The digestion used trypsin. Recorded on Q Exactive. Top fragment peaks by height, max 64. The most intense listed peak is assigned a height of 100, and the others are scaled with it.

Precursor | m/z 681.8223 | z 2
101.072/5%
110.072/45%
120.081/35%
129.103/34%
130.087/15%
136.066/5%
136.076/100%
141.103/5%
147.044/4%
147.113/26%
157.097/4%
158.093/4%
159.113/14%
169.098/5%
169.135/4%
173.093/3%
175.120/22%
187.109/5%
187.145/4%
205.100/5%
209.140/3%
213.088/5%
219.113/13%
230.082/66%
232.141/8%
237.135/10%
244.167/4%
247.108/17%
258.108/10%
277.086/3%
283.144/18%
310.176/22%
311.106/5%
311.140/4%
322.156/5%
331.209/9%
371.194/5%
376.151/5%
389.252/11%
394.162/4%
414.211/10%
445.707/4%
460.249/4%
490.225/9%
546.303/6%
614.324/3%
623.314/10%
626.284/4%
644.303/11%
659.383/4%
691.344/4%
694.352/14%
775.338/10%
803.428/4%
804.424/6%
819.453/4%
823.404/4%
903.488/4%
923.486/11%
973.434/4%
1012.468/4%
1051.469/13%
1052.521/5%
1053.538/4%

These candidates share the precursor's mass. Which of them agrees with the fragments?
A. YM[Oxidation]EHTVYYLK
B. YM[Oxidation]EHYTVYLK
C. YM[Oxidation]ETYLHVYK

C fits best. Series b and y, matched ions: 4 for A, 4 for B and 6 for C.

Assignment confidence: firm
Identified fragments: 110.07 imm. H; 129.10 y1-H2O; 130.09 y1-NH3; 136.08 imm. Y; 147.11 y1; 247.11 b2-CH4SO; 310.18 y2; 311.11 b2; 376.15 b3-CH4SO; 394.16 int ETY; 414.21 int YLH; 546.30 y4; 659.38 y5; 923.49 y7